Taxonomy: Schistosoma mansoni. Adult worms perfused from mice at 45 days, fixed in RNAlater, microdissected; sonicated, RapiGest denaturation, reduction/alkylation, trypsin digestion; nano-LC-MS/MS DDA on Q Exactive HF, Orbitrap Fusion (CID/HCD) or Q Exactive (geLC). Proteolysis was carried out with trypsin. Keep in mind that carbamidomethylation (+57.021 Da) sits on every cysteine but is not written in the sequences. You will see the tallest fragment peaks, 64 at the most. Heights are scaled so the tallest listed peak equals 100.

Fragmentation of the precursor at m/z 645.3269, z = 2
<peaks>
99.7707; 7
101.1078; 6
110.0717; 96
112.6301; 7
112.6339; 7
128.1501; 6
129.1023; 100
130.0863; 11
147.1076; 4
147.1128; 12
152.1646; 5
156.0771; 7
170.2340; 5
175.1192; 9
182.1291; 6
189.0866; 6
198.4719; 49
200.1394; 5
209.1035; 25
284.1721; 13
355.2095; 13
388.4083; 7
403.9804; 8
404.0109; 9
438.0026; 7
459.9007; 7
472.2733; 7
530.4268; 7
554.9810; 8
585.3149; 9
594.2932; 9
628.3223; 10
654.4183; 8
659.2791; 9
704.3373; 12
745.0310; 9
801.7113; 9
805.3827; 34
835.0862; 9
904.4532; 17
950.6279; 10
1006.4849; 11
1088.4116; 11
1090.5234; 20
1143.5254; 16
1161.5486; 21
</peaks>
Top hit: KAGEVTYADAHK 99%
PTMs: none
Calculated mass: 1288.6412 Da
Error: -1.5 ppm
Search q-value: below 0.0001
Marked peaks: [(101.1078, "a1+"), (110.0717, "H immonium"), (129.1023, "y1-H2O+"), (130.0863, "y1-NH3+"), (147.1128, "y1+"), (182.1291, "b2-H2O+"), (200.1394, "b2+"), (209.1035, "int AH"), (284.1721, "y2+"), (355.2095, "y3+"), (704.3373, "y6+"), (805.3827, "y7+"), (904.4532, "y8+"), (1006.4849, "b10+"), (1090.5234, "y10+"), (1161.5486, "y11+")]